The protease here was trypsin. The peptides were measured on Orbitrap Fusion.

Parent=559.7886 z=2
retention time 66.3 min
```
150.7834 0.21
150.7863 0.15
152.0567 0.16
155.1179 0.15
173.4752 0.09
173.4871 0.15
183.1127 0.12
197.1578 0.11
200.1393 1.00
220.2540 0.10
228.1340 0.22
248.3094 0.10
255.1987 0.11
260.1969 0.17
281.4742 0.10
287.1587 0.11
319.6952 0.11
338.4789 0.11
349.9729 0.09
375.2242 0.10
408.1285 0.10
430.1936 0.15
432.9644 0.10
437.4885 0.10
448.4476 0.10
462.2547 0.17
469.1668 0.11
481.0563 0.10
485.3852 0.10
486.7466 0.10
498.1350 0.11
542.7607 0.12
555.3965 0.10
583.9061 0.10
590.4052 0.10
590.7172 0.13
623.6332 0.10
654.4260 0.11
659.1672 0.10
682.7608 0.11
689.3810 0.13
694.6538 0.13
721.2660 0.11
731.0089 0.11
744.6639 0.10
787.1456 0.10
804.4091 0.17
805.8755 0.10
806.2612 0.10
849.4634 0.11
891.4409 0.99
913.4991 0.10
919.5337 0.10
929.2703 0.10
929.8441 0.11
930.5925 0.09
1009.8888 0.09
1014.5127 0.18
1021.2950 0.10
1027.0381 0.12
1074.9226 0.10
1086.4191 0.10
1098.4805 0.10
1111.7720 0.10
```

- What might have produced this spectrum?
  1) NLSDNLSDLK | 99%

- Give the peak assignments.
  200.1393 -> a2, 891.4409 -> y8, 228.1340 -> b2, 462.2547 -> y4, 804.4091 -> y7, 260.1969 -> y2, 430.1936 -> b4, 689.3810 -> y6, 375.2242 -> y3

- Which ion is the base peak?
  Peak at m/z 200.1393, assigned a2: the first 2 residues (NL), charge 1+, minus CO.

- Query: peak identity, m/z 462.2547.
  Ion y4 is the peak at m/z 462.2547: the last 4 residues (SDLK), charge 1+.

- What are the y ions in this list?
  y2, y3, y4, y6, y7 and y8.

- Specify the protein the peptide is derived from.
  5-oxoprolinase (CHLRE_07g325748v5, A0A2K3DJF9), residues 1048 to 1057.